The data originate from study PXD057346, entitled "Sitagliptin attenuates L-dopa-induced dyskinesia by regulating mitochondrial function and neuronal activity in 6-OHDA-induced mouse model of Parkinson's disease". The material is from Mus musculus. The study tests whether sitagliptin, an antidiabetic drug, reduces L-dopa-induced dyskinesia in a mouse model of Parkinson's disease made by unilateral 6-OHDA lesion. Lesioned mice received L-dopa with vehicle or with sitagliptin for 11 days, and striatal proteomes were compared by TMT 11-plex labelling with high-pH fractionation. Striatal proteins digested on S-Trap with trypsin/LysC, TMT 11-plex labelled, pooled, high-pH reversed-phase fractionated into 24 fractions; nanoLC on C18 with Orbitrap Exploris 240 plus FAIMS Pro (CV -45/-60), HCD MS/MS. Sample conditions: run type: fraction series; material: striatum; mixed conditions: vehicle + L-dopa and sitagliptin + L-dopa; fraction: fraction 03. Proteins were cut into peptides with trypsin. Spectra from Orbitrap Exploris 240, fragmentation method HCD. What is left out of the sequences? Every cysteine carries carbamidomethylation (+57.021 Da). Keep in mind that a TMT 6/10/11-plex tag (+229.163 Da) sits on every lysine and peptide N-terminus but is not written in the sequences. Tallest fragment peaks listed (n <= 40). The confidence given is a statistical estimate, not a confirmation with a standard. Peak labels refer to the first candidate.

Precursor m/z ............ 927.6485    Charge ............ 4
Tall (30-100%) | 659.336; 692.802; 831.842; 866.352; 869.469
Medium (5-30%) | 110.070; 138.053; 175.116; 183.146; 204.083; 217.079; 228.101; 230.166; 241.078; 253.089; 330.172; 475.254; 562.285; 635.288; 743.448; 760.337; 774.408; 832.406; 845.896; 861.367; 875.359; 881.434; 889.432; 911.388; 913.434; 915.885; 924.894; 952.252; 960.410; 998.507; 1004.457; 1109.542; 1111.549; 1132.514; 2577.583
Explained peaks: 110.070 -> Imm-H | 175.116 -> y1 | 217.079 -> internal SE | 230.166 -> intact tag | 253.089 -> internal HD | 330.172 -> y7^2 | 475.254 -> y5 | 562.285 -> y6 | 635.288 -> b9^2 | 659.336 -> y7 | 692.802 -> b10^2 | 774.408 -> b5 | 831.842 -> b12^2 | 866.352 -> b13-H2O^2 | 869.469 -> y9 | 875.359 -> b13^2 | 889.432 -> b6 | 915.885 -> b14-H2O^2 | 924.894 -> b14^2 | 960.410 -> b15^2 | 998.507 -> y10 | 1004.457 -> b7 | 1109.542 -> y11-NH3 | 1132.514 -> b8
Possible sequences:
* SQSELDDQHDYDSVASDEDTDQEPLPSAGATR (99%)
Monoisotopic mass: 3706.6193 Da
Intensity explained: 77%
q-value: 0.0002
From protein: ARF GTPase-activating protein GIT1 (Git1, Q68FF6)
Position in protein: 382-413
Stretches of unproven order: S1-L5, Y11-D12, S16-Q22, P24-L25, A28-T31